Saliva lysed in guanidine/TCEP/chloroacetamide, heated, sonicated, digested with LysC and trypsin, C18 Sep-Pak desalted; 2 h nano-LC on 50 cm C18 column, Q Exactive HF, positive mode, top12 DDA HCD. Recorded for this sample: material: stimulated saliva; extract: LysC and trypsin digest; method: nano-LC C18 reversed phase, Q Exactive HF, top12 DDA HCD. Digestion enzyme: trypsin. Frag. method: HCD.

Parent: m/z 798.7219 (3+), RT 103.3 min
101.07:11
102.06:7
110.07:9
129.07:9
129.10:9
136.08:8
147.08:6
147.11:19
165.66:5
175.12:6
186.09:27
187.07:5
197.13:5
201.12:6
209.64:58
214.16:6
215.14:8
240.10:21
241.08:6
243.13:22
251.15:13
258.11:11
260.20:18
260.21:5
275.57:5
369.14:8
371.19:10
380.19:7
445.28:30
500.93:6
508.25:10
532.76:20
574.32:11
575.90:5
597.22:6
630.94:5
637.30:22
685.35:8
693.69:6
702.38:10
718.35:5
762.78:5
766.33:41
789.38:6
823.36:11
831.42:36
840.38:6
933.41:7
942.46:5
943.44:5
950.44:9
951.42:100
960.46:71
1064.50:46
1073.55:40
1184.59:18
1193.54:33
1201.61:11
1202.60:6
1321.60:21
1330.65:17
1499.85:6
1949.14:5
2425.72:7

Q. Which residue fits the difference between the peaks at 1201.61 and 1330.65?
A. That is a gap of 129.04, so it matches glutamate (E) (residue mass 129.04).

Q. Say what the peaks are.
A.
147.11 → y1 +K
260.20 → y2 +L
445.28 → y4 +GQ
574.32 → y5 +E
702.38 → y6 +Q
831.42 → y7 +E
960.46 → y8 +E
1073.55 → y9 +L
1201.61 → y10 +Q
1330.65 → y11 +E
251.15 → b2 +HL
380.19 → b3 +E
508.25 → b4 +Q
637.30 → b5 +Q[Deamidated]
766.33 → b6 +E
823.36 → b7 +G
951.42 → b8 +Q
1064.50 → b9 +L
532.76 → b9++
1193.54 → b10 +E
1321.60 → b11 +Q
129.10 → y1-H2O
685.35 → y6-NH3
942.46 → y8-H2O
943.44 → y8-NH3
1184.59 → y10-NH3
933.41 → b8-H2O
186.09 → internal GQ
187.07 → internal EG
215.14 → internal LE-CO
240.10 → internal EQ-H2O
243.13 → internal LE
258.11 → internal EQ
371.19 → internal LEQ
101.07 → imm(Q)
102.06 → imm(E)
110.07 → imm(H)

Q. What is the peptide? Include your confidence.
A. HLEQQ[Deamidated]EGQLEQLEEQEGQLK
Estimated confidence: 95%

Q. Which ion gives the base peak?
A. m/z 951.42 is labelled b8, which refers to the first 8 residues (HLEQQEGQ), charge 1+.

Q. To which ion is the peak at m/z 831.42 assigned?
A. It is y7 at m/z 831.42: the last 7 residues (EQEGQLK), charge 1+.

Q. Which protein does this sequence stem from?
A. Involucrin (IVL, P07476), residues 325 to 344.

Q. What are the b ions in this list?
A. b2, b3, b4, b5, b6, b7, b8, b9, b10 and b11.